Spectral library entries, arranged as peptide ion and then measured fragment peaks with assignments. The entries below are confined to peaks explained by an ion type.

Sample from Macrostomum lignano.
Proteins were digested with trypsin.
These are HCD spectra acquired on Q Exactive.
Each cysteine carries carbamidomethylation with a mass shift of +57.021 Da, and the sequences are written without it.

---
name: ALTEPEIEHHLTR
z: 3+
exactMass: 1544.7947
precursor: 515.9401
m_z: [175.119, 157.134, 566.299, 185.129, 526.310, 663.369, 792.412, 102.055, 905.495, 110.072, 1131.591, 389.251, 453.251, 268.166, 621.816, 276.167, 158.092, 517.773, 332.188, 340.187, 1034.539, 508.769, 469.229, 263.659, 286.176, 112.087, 186.124]
I: [100, 94, 82, 33, 29, 28, 23, 21, 20, 20, 19, 19, 19, 13, 13, 11, 11, 10, 9, 8, 8, 8, 7, 6, 6, 5, 5]
label: ["y1+", "a2+", "y9++", "b2+", "y4+", "y5+", "y6+", "imm(E)", "y7+", "imm(H)", "y9+", "y3+", "y7++", "b3-H2O+", "y10-H2O++", "y2+", "y1-NH3+", "y8++", "y5++", "internal-PEI", "y8+", "y8-H2O++", "internal-EPEI", "y4++", "b3+", "imm(R-NH3)", "y3-H2O++"]
Estimated confidence: confident

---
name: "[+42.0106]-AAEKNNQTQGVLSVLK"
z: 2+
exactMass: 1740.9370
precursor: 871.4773
m_z: [129.102, 260.197, 147.113, 185.092, 446.296, 130.087, 559.382, 542.755, 862.969, 282.181, 944.579, 715.470, 314.134, 286.139, 556.273, 359.264, 714.911, 1300.716, 101.071, 414.235, 296.125, 157.097, 102.055, 1186.670, 242.187, 670.317, 329.182, 285.156, 311.171, 300.192, 386.204, 534.242, 538.262, 539.249, 1072.633, 441.212, 442.228]
I: [100, 35, 27, 22, 19, 17, 16, 16, 10, 9, 9, 8, 8, 8, 8, 7, 7, 6, 6, 6, 5, 5, 5, 5, 4, 4, 4, 4, 4, 3, 3, 3, 3, 3, 3, 3, 3]
label: ["y1-H2O+", "y2+", "y1+", "b2+", "y4+", "y1-NH3+", "y5+", "b10++", "precursor-NH3++", "internal-VLS-H2O", "y9+", "y7+", "b3+", "a3+", "b5+", "y3+", "y13++", "y12+", "imm(Q)", "a4+", "b3-H2O+", "a2+", "imm(E)", "y11+", "y2-H2O+", "b6+", "internal-AEK", "internal-QGV", "internal-AEK-H2O", "internal-VLS", "internal-TQGV", "b10-NH3++", "b5-H2O+", "b5-NH3+", "y10+", "b8-H2O++", "b4+"]
Estimated confidence: confident

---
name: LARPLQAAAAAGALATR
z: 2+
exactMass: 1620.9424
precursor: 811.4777
m_z: [341.230, 175.119, 1281.728, 276.170, 112.087, 324.203, 101.071, 446.772, 259.140, 943.533, 546.320, 872.497, 339.203, 185.129, 313.235, 801.460, 517.811, 157.134, 158.093, 482.290, 802.971, 157.108, 710.904, 330.176, 410.238, 588.347, 1071.590, 581.840, 242.150, 730.420, 200.103, 641.368]
I: [100, 72, 42, 35, 21, 21, 20, 20, 19, 17, 17, 16, 15, 15, 15, 14, 14, 13, 13, 13, 13, 12, 12, 10, 10, 9, 9, 9, 9, 9, 8, 8]
label: ["b3+", "y1+", "y14+", "y2+", "imm(R-NH3)", "b3-NH3+", "imm(Q)", "b9++", "y2-NH3+", "y11+", "b12++", "y10+", "internal-PLQ", "b2+", "a3+", "y9+", "b11++", "a2+", "y1-NH3+", "b10++", "precursor-NH3++", "y1-H2O+", "y15-NH3++", "y3-NH3+", "internal-PLQA", "y6+", "y12+", "b13++", "internal-GAL", "y8+", "internal-AAG", "y14++"]
Estimated confidence: confident

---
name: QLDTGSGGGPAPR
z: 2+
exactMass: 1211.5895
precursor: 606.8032
m_z: [597.797, 971.455, 175.119, 755.383, 214.155, 611.327, 698.359, 856.429, 101.072, 272.172, 339.166, 225.124, 224.140, 554.305, 255.145, 242.150, 497.283, 226.118, 440.261, 112.087, 340.151, 158.092, 1084.535, 737.368, 157.109, 441.198, 953.448]
I: [100, 92, 83, 76, 61, 54, 49, 44, 41, 40, 28, 26, 25, 22, 20, 19, 18, 18, 14, 13, 13, 13, 12, 12, 11, 11, 9]
label: ["precursor-H2O++", "y11+", "y1+", "y9+", "a2+", "y7+", "y8+", "y10+", "a1+", "y2+", "b3-H2O+", "b2-NH3+", "b2-H2O+", "y6+", "y2-NH3+", "b2+", "y5+", "internal-GPA", "y4+", "imm(R-NH3)", "b3-NH3+", "y1-NH3+", "y12+", "y9-H2O+", "y1-H2O+", "b4-NH3+", "y11-H2O+"]
Estimated confidence: confident